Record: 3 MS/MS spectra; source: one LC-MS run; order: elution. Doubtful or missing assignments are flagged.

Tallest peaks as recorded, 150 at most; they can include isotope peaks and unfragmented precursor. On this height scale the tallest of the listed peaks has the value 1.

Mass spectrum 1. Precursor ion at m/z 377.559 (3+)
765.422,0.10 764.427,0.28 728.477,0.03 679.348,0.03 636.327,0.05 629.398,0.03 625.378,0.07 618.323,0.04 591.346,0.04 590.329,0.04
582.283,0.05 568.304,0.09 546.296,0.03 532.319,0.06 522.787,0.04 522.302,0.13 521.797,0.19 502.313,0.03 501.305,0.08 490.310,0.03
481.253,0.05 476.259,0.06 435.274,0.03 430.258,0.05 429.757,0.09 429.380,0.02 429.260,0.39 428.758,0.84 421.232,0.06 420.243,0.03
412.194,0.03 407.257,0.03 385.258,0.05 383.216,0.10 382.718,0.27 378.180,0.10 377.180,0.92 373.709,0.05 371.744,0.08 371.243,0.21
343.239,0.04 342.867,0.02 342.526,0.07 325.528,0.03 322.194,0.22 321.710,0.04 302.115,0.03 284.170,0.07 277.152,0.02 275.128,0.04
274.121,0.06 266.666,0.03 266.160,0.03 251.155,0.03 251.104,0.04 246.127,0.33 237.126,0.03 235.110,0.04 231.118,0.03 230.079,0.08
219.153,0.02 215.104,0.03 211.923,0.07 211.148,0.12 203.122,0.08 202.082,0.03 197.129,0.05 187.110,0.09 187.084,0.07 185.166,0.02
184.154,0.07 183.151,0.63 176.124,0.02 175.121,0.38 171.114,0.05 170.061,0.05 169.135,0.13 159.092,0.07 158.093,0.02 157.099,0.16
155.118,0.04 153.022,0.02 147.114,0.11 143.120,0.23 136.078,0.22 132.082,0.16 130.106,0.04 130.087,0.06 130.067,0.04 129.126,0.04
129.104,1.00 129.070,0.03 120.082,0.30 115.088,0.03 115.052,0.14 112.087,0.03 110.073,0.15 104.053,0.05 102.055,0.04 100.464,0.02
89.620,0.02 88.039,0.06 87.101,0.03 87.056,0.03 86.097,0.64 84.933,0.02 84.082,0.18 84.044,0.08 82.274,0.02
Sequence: GVPIPVFHHK (confidence 0.80)
Neutral mass: 1129.655 Da
Annotation:
84.082  Imm-K-NH3
86.097  Imm-L/I
87.101  Imm-L/I 13C
110.073  Imm-H
120.082  Imm-F
129.104  a2+
130.087  y1-NH3+
147.114  y1+
157.099  b2+
325.528  y8+++
382.718  y6++
383.216  y6++ 13C
421.232  y3+
568.304  y4+
618.323  PVFHH internal
764.427  y6+

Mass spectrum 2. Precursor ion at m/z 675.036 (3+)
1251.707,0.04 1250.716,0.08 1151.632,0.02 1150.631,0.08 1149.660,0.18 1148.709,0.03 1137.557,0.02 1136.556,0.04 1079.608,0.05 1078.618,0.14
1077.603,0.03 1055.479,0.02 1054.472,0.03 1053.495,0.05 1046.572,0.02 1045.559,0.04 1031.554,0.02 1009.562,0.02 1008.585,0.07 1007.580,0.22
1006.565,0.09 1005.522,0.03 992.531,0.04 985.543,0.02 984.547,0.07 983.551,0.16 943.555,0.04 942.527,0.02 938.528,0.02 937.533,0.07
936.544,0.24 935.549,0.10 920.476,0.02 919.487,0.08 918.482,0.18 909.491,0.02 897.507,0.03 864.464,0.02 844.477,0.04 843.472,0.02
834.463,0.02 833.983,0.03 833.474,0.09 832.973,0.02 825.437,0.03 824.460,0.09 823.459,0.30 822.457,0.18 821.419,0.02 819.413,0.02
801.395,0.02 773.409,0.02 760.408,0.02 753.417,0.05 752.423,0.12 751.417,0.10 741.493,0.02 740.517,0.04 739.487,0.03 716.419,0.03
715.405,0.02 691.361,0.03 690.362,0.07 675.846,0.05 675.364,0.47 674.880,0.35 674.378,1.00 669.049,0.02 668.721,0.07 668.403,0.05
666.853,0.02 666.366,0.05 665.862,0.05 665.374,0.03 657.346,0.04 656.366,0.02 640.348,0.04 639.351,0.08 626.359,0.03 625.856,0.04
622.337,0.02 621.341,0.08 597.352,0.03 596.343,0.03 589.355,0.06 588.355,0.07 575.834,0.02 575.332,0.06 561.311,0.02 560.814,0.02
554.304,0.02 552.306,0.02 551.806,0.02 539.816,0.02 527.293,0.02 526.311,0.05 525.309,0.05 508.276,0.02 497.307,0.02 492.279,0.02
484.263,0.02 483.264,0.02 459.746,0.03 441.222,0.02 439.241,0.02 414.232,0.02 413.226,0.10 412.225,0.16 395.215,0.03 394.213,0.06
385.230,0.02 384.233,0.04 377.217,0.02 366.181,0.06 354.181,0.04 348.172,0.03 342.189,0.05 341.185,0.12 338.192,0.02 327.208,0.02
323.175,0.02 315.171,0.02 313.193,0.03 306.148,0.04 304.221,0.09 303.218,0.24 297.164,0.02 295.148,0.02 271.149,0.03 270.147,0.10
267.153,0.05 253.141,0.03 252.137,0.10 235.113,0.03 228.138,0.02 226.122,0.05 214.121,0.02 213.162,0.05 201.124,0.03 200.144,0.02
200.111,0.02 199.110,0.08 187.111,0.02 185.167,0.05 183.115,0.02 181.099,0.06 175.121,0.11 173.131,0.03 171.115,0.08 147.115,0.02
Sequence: SHLTSLPQQLPSQQLMSK (confidence 0.40)
Neutral mass: 2022.086 Da
Annotation:
147.115  y1+
338.192  b3+
439.241  b4+
459.746  y8++
621.341  b6-H2O+
639.351  b6+
773.409  b14++
821.419  y7+
834.463  y15-H2O++
843.472  y15++
864.464  b8+
918.482  y8+
919.487  y8+ 13C
992.531  b9+
1031.554  y9+

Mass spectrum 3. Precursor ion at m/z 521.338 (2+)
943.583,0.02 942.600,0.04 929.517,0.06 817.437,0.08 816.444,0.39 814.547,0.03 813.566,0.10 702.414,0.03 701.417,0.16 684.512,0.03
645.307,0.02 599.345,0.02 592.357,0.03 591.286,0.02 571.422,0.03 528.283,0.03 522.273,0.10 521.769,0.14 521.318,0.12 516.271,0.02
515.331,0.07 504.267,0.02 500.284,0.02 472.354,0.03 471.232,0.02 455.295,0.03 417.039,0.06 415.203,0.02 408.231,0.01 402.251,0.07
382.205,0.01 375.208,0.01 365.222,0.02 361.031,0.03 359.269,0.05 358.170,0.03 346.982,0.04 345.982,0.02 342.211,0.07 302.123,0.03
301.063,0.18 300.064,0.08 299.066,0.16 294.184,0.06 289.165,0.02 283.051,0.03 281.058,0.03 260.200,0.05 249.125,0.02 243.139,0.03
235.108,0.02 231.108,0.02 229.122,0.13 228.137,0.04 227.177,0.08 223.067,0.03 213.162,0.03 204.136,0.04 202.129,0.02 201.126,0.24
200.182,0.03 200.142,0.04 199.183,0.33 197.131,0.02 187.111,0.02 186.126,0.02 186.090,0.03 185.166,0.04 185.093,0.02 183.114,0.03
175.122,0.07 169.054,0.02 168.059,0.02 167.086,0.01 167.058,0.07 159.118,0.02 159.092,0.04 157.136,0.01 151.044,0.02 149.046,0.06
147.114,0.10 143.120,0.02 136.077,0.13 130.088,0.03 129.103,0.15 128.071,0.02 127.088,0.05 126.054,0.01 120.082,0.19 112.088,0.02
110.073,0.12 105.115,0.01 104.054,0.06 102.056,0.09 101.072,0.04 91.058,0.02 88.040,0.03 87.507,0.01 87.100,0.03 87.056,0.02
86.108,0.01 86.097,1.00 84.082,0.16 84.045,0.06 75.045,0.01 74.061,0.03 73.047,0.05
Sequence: VEELVIVLK (confidence 0.99)
From protein: Coatomer subunit beta (COPB1, P53618)
Neutral mass: 1040.661 Da
Termini: one end was not made by the enzyme
Annotation:
84.045  Imm-E-H2O
84.082  Imm-K-NH3
86.097  Imm-L/I
87.100  Imm-L/I 13C
102.056  Imm-E
129.103  y1-H2O+
130.088  y1-NH3+
147.114  y1+
201.126  a2+
202.129  a2+ 13C
229.122  b2+
260.200  y2+
358.170  b3+
359.269  y3+
472.354  y4+
571.422  y5+
684.512  y6+
942.600  y8+

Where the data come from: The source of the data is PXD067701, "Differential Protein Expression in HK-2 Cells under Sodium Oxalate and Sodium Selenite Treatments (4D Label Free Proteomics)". The sample comes from Homo sapiens. Sample details: strain: HK-2; material: cells. Protease: trypsin. Fragmentation by HCD; spectra measured on Q Exactive.